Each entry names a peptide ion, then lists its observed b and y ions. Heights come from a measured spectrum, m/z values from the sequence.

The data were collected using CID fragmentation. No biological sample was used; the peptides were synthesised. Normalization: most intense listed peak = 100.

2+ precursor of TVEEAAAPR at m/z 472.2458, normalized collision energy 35
201.123(28) b2 / 272.172(24) y2
330.166(10) b3 / 343.209(38) y3
372.188(16) y7²⁺ / 414.246(29) y4
421.722(2) y8²⁺ / 459.209(9) b4
485.283(18) y5 / 530.246(12) b5
601.283(16) b6 / 614.326(21) y6
672.320(11) b7 / 743.368(100) y7

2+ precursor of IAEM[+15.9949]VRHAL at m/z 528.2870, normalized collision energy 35
185.128(4) b2 / 203.139(2) y2
314.171(2) b3 / 340.198(5) y3
371.705(2) y6²⁺ / 427.221(23) b7²⁺
436.226(16) y7²⁺ / 461.206(2) b4
462.740(42) b8²⁺ / 471.745(43) y8²⁺
496.299(100) y4 / 595.367(4) y5
716.376(5) b6 / 742.403(6) y6
853.435(5) b7 / 871.445(6) y7
924.472(2) b8 / 942.483(2) y8

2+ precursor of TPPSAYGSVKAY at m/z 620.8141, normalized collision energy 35
182.081(1) y1 / 199.108(9) b2
253.118(12) y2 / 296.160(2) b3
381.213(11) y3 / 454.230(14) b5
480.282(6) y4 / 494.759(2) b10²⁺
521.764(100) y10²⁺ / 530.277(51) b11²⁺
567.314(17) y5 / 570.290(71) y11²⁺
674.314(4) b7 / 761.346(3) b8
787.398(25) y7 / 858.436(10) y8
860.415(22) b9 / 945.468(8) y9
988.510(18) b10 / 1042.520(88) y10
1059.547(4) b11

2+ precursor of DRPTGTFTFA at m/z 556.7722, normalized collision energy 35
237.123(16) y2 / 272.135(6) b2
338.171(6) y3 / 438.714(14) b8²⁺
470.236(5) b4 / 485.239(9) y4
499.259(5) y9²⁺ / 512.248(100) b9²⁺
527.257(8) b5 / 586.287(2) y5
628.305(9) b6 / 643.309(2) y6
744.356(3) y7 / 775.373(16) b7
841.409(10) y8 / 876.421(35) b8

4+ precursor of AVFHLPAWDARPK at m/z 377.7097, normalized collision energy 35
171.113(5) b2 / 236.156(17) y4²⁺
284.666(2) b5²⁺ / 314.171(2) y8³⁺
397.552(1) y10³⁺ / 446.575(100) y11³⁺
455.240(1) b4 / 470.754(5) y8²⁺
471.304(3) y4 / 479.598(7) y12³⁺
519.264(5) b9²⁺ / 527.296(2) y9²⁺

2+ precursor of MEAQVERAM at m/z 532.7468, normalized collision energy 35
221.095(8) y2 / 261.090(54) b2
332.127(25) b3 / 367.187(3) y6²⁺
377.197(30) y3 / 402.705(15) y7²⁺
422.703(18) b7²⁺ / 458.221(45) b8²⁺
460.186(21) b4 / 467.227(5) y8²⁺
506.239(70) y4 / 559.254(22) b5
605.308(67) y5 / 688.297(11) b6
733.366(33) y6 / 804.403(100) y7
844.398(19) b7 / 915.435(19) b8
933.446(9) y8

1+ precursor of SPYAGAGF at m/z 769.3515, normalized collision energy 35
223.108(2) y2 / 294.145(3) y3
348.155(19) b3 / 351.166(6) y4
419.193(32) b4 / 422.203(26) y5
476.214(26) b5 / 547.251(100) b6
585.267(30) y6 / 604.273(52) b7
682.320(5) y7

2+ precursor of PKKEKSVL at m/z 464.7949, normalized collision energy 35
226.155(19) b2 / 231.170(3) y2
306.197(3) b5²⁺ / 349.713(7) b6²⁺
354.250(3) b3 / 399.248(100) b7²⁺
416.269(14) y7²⁺ / 446.297(7) y4
483.293(5) b4 / 575.340(9) y5
611.388(10) b5 / 698.420(3) b6
703.435(47) y6 / 797.488(4) b7
831.530(5) y7